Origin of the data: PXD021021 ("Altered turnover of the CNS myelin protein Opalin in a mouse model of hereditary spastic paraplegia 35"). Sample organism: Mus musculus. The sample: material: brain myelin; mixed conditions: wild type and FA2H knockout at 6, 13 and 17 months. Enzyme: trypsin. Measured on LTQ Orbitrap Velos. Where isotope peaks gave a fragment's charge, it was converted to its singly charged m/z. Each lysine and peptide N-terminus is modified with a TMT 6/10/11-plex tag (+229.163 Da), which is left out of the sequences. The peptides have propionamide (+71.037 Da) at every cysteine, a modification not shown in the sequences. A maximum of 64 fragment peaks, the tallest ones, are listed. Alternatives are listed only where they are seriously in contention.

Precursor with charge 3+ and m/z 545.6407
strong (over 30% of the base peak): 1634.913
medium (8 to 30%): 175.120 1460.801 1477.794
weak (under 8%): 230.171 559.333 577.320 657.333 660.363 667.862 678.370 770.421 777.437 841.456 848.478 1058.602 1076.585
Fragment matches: y1 (175.120), tag ion (230.171), y4 (559.333), b3 (577.320), y5-NH3 (657.333), b4-H2O (660.363), y11++ (667.862), b4 (678.370), y6-NH3 (770.421), b5 (777.437), y7-NH3 (841.456), b6 (848.478), y9 (1058.602), b8 (1076.585), b11 (1460.801), parent (1634.913)
Sequence: AFETVAIDRLDR
Posterior probability: 0.50
Could also be: AFETVALDRLDR, 0.50
The I/L forms fit the peaks equally well.
Neutral mass: 1633.900 Da